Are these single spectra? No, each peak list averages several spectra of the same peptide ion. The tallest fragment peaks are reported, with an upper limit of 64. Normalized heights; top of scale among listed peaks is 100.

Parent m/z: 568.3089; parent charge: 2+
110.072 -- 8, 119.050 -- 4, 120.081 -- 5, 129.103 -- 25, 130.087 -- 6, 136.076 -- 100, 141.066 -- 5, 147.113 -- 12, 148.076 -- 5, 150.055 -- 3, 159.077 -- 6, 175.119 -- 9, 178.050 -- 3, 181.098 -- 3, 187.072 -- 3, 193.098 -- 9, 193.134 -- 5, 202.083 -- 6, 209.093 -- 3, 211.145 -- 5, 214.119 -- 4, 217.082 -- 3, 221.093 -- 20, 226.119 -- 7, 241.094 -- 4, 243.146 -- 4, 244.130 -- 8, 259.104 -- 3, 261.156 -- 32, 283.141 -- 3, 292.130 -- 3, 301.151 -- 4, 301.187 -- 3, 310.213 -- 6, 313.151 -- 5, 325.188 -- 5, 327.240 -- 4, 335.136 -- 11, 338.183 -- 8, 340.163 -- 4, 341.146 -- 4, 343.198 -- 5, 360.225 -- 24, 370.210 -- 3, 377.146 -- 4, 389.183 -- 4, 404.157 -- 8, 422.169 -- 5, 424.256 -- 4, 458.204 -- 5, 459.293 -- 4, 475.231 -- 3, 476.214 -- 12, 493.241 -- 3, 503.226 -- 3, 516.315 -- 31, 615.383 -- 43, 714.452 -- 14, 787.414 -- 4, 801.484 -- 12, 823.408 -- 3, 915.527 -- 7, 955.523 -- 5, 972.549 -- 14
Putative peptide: YGNSVVGVVNK, probability 0.99
Mods: none; Molecular formula: C50H82N14O16; Monoisotopic mass: 1134.6033 Da; Share of listed intensity explained: 73%; Backbone bonds with an ion: 10 of 10; Order not shown by the fragments: none
Assigned peaks: 136.08 = immonium Y, 615.38 = y6, 261.16 = y2, 516.32 = y5, 129.10 = y1-H2O, 360.23 = y3, 221.09 = b2, 972.55 = y10, 714.45 = y7, 147.11 = y1, 801.48 = y8, 335.14 = b3, 193.10 = a2, 244.13 = y2-NH3, 404.16 = b4-H2O, 915.53 = y9, 202.08 = int(NS), 130.09 = y1-NH3, 422.17 = b4, 343.20 = y3-NH3, 955.52 = y10-NH3, 459.29 = y4, 214.12 = int(VN), 243.15 = y2-H2O, 241.09 = int(GNS-H2O), 301.15 = int(NSV), 503.23 = b5-H2O, 283.14 = int(NSV-H2O), 259.10 = int(GNS), 370.21 = int(GVVN)

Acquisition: This one is from Escherichia coli. Spectra were acquired by HCD fragmentation.